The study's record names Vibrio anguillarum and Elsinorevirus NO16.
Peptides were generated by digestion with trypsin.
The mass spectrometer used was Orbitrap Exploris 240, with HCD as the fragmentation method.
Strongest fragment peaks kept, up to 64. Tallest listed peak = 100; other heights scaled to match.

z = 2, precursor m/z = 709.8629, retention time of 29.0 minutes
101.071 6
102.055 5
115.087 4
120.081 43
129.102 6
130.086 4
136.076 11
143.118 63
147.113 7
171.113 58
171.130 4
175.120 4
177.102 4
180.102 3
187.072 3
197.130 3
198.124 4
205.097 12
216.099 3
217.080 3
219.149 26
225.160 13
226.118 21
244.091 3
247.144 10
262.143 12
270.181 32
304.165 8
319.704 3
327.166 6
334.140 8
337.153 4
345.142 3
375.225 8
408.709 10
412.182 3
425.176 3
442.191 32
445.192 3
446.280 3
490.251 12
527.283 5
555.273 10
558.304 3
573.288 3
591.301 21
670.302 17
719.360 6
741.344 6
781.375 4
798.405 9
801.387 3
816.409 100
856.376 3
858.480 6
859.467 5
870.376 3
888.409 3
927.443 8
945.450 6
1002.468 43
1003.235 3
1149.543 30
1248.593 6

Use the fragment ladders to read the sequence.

The precursor m/z of 709.8629 at charge 2+ translates to a neutral mass of 1417.711 Da.

The y-ion series, read from the C-terminus, with a start of 19.018 (water plus a proton):
y1 147.113: +128.095 = K
y2 262.143: +115.030 = D
y3 375.225: +113.082 = L/I
y4 490.251: +115.026 = D
y5 591.301: +101.050 = T
y6 719.360: +128.059 = Q
y7 816.409: +97.049 = P
y8 945.450: +129.041 = E
y9 1002.468: +57.018 = G
y10 1149.543: +147.075 = F
y11 1248.593: +99.050 = V
Gap between the last y ion and the whole peptide (MH+): 170.13 = a mass that would fit A + V, or G + L/I

b ladder (N-terminus first), start = proton (1.007):
b2 171.113: +170.106 = a mass that would fit A + V, or G + L/I
b3 270.181: +99.068 = V

Combined: <170.106>VFGEPQTDLDK. These steps give only the mass of each gap. Read L as L or I.

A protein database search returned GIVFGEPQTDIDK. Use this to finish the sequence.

170.106 = GI (calculated 170.106)
Total: 1417.709 Da calculated, 1417.711 Da from the precursor.

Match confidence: 0.99
Explained peaks:
y(7) 816.409
a(2) 143.118
b(2) 171.113
y(9) 1002.468
Imm-F 120.081
internal PQTD 442.191
b(3) 270.181
y(10) 1149.543
internal VF-CO 219.149
internal PQ 226.118
y(5) 591.301
internal PQTDID 670.302
internal FG 205.097
y(2) 262.143
y(4) 490.251
y(7)^2 408.709
internal VF 247.144
internal PQTDI 555.273
y(7)-H2O 798.405
internal VFG 304.165
internal FGE 334.140
y(3) 375.225
y(8)-H2O 927.443
y(1) 147.113
internal PQT 327.166
y(11) 1248.593
y(1)-H2O 129.102
Imm-Q 101.071
y(8) 945.450
y(6) 719.360
Imm-E 102.055
internal PQ-CO 198.124
y(1)-NH3 130.086
internal FG-CO 177.102
internal GE 187.072
internal GEPQ 412.182
internal QTD 345.142
y(5)-H2O 573.288
internal TD 217.080
internal TDID 445.192